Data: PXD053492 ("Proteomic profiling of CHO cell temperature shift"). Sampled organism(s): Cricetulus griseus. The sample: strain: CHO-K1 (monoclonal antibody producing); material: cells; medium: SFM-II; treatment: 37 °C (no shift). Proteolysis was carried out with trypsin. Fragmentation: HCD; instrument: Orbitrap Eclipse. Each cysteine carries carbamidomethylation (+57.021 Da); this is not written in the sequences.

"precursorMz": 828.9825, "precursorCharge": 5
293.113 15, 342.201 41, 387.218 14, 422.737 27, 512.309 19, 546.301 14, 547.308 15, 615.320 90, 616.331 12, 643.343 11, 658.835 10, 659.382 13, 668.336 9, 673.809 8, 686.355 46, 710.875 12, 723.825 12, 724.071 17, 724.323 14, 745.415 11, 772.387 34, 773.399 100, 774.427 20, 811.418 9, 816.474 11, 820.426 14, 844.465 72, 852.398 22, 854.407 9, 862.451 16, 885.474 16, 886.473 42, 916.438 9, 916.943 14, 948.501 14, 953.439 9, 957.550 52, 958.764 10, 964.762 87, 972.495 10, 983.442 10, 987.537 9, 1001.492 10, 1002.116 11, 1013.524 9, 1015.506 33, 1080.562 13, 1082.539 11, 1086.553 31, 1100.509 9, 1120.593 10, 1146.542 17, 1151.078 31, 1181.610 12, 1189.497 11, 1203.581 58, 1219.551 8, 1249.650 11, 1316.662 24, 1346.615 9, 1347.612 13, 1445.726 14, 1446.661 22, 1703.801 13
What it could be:
* RFEIINAIYEPTEEECEWKPDEEEEISEELKEK (fairly confident)
Theoretical neutral mass: 4139.9045 Da
Explained intensity: 33%
Cleavages seen: 10 of 32
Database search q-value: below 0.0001
Neutral mass: 4139.876 Da
Residues whose order the peaks leave open: R1-I4, P11-W18, P20-I26, S27-K33
Fragment ions: 387.22 [b6++] | 422.74 [b7++] | 546.30 [b4] | 616.33 [b10-H2O++] | 659.38 [b5] | 816.47 [a7] | 844.47 [b7] | 852.40 [y14++] | 862.45 [y7] | 916.44 [y15++] | 916.94 [y15++ M+1] | 957.55 [b8] | 964.76 [y23+++] | 1086.55 [y9-H2O] | 1120.59 [b9] | 1219.55 [b19++] | 1249.65 [b10] | 1446.66 [y23++] | 1703.80 [y14]